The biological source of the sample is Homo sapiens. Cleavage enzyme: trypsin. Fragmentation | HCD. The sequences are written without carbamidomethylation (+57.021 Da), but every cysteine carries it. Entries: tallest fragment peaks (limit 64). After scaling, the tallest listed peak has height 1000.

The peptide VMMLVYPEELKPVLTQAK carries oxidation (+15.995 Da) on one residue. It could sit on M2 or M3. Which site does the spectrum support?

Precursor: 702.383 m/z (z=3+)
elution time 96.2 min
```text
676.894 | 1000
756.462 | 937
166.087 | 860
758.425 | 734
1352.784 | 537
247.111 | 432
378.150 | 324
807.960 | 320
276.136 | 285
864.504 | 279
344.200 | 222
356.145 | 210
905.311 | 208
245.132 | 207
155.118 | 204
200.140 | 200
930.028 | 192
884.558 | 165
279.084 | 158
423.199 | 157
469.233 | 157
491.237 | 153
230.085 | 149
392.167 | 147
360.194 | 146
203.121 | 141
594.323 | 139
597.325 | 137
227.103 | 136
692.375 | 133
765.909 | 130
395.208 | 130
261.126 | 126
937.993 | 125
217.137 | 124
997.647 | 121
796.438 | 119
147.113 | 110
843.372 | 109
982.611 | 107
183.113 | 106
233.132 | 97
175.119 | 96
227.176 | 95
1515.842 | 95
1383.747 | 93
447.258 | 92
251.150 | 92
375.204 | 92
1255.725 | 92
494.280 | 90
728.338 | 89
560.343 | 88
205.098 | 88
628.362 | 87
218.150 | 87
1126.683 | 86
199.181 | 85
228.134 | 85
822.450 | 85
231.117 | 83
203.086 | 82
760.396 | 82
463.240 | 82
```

So it is M2: VM[Oxidation]MLVYPEELKPVLTQAK. The observation of b2 at 247.111 and y16^2 at 930.028 is consistent with M2 and inconsistent with M3.

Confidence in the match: confident
Peak assignments: y1 (147.113), y2 (218.150), y4 (447.258), y5 (560.343), y7 (756.462), y8 (884.558), y9 (997.647), y10 (1126.683), y11 (1255.725), y11^2 (628.362), y12 (1352.784), y12^2 (676.894), y13 (1515.842), y13^2 (758.425), y14^2 (807.960), y15^2 (864.504), y16^2 (930.028), b2 (247.111), b3 (378.150), b4 (491.237), y2-H2O (200.140), b2-CH4SO (183.113), a4 (463.240), internal ML-CO (217.137), internal PE (227.103), internal ML (245.132), internal YP (261.126), internal M[Oxidation]M (279.084), internal MLV (344.200), internal PEE (356.145), internal VYP (360.194), internal M[Oxidation]ML (392.167), internal PEEL (469.233), internal PEELK (597.325)